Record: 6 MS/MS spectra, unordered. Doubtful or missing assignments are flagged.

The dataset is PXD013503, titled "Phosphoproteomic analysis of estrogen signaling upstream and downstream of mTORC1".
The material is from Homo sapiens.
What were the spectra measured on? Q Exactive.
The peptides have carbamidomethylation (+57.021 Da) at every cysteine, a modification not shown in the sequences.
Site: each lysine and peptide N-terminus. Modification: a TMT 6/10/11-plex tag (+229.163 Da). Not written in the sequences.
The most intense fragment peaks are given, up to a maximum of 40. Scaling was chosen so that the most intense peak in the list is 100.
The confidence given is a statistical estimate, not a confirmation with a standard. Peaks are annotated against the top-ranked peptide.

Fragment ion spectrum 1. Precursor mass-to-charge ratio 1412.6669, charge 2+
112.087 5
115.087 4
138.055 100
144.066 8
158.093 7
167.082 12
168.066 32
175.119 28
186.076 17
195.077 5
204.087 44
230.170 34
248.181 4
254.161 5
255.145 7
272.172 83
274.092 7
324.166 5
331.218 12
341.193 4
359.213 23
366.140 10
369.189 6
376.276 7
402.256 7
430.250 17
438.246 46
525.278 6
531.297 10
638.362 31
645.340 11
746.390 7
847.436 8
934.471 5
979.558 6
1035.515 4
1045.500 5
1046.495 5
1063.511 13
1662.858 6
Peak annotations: nothing assigned
Proposed peptide: unassigned

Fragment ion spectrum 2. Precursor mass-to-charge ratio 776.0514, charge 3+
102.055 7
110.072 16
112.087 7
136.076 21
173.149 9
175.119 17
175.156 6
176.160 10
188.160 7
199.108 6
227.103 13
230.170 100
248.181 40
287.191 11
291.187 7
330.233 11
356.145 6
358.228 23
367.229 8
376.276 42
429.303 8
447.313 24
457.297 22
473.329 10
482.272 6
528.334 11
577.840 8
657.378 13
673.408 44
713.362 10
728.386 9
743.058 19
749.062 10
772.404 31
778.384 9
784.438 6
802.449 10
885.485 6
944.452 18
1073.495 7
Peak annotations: y1 +K = 376.28; y2 +A = 447.31; y4 +PE = 673.41; y5 +E = 802.45; b1 +G = 287.19; b2 +A = 358.23; b3 +V = 457.30; b4 +A = 528.33; b5 +E = 657.38; b6 +D = 772.40; b8 +GD = 944.45; b9 +E = 1073.50; y5-H2O = 784.44; y6-H3PO4 = 885.49; y8-H3PO4++ = 577.84; y11-H3PO4++ = 728.39; b12-H3PO4++ = 713.36; a2 = 330.23; a3 = 429.30; parent-H3PO4+++ = 743.06; EP-CO internal = 199.11; EP internal = 227.10; EPE internal = 356.15; E immonium = 102.06; R-NH3 immonium = 112.09; whole tag = 230.17
Proposed peptide: GAVAEDGDELRT[Phospho]EPEAK with an M+1 precursor [99%]
PTMs: phosphorylation on T12 | Residues whose order the peaks leave open: G7-D8, L10-T12, P14-E15

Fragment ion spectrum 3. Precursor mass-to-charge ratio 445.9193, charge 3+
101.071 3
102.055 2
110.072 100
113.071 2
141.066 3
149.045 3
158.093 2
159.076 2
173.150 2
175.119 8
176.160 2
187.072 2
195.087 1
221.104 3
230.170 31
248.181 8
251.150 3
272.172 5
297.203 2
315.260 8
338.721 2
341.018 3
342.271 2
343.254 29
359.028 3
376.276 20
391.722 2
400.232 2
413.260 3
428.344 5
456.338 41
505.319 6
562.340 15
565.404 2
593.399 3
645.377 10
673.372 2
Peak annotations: y1 +K = 376.28; y2 +E = 505.32; y3 +G = 562.34; b1 +I = 343.25; b2 +I = 456.34; b3 +H = 593.40; b3++ = 297.20; y4-H3PO4 = 645.38; y5-H3PO4++ = 391.72; b4-H3PO4++ = 338.72; a1 = 315.26; a2 = 428.34; a3 = 565.40; parent-H3PO4+++ = 413.26; GE-CO internal = 159.08; GE internal = 187.07; IH internal = 251.15; E immonium = 102.06; H immonium = 110.07; whole tag = 230.17
Proposed peptide: IIHT[Phospho]GEK [25%]; else LIHT[Phospho]GEK [25%]; else LLHT[Phospho]GEK [25%]; else ILHT[Phospho]GEK [15%]

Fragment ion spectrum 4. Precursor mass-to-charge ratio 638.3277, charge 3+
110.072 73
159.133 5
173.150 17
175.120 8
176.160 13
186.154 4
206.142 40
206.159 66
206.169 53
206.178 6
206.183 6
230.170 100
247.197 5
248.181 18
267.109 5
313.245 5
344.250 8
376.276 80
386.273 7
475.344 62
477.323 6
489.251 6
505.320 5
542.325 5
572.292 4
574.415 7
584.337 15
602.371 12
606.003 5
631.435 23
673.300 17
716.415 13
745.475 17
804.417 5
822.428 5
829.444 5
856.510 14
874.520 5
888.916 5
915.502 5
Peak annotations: y1 +K = 376.28; y2 +V = 475.34; y3 +V = 574.42; y4 +G = 631.44; y5 +N = 745.48; y6 +E = 874.52; b1 +R = 386.27; y6-H2O = 856.51; b3-H3PO4 = 584.34; b5-H3PO4 = 804.42; HE internal = 267.11; H immonium = 110.07; whole tag = 230.17
Proposed peptide: RES[Phospho]GYHENGVVK [95%]; else RESGY[Phospho]HENGVVK [5%]
PTMs: phosphorylation on S3 | Residues whose order the peaks leave open: E2-H6

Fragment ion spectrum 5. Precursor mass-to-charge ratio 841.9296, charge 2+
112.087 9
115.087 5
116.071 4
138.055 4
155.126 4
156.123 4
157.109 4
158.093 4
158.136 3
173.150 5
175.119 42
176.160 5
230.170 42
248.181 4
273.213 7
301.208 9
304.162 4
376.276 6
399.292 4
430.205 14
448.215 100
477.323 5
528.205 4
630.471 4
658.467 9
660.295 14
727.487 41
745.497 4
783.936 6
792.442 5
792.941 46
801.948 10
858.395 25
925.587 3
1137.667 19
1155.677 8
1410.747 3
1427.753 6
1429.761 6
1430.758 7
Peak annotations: y1 +R = 175.12; y2 +E = 304.16; y4 +GS = 448.22; y6 +PD = 660.30; y8 +PT = 858.40; b1 +A = 301.21; b2 +K = 658.47; y1-H2O = 157.11; y1-NH3 = 158.09; y4-H2O = 430.21; b3-H3PO4 = 727.49; b5-H3PO4 = 925.59; b7-H3PO4 = 1137.67; a1 = 273.21; a2 = 630.47; parent-H3PO4++ = 792.94; R-NH3 immonium = 112.09; whole tag = 230.17
Proposed peptide: AKS[Phospho]PTPDGSER [90%]; else AKSPT[Phospho]PDGSER [10%]
PTMs: phosphorylation on S3 | Residues whose order the peaks leave open: P4-T5, P6-D7, G8-S9

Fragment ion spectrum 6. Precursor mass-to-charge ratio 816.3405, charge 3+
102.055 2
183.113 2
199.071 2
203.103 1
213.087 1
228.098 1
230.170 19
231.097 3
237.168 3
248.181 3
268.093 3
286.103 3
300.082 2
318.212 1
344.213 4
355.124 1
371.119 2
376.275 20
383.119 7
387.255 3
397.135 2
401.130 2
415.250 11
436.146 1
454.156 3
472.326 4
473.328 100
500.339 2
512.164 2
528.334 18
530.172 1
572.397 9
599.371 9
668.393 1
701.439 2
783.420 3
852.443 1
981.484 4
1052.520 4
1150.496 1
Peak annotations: y1 +K = 376.28; y2 +P = 473.33; y2++ = 237.17; y3 +V = 572.40; y4 +E = 701.44; b1 +N = 344.21; b2 +A = 415.25; b3 +I = 528.33; b4 +A = 599.37; b5-H3PO4 = 668.39; b6-H3PO4 = 783.42; b9-H3PO4 = 1150.50; a2 = 387.26; a3 = 500.34; TE-CO internal = 203.10; TE-H2O internal = 213.09; TE internal = 231.10; E immonium = 102.06; whole tag = 230.17
Proposed peptide: NAIAS[Phospho]DS[Phospho]EADS[Phospho]DTEVPK [65%]; else NAIAS[Phospho]DS[Phospho]EADSDT[Phospho]EVPK [20%]; else NAIAS[Phospho]DSEADS[Phospho]DT[Phospho]EVPK [10%]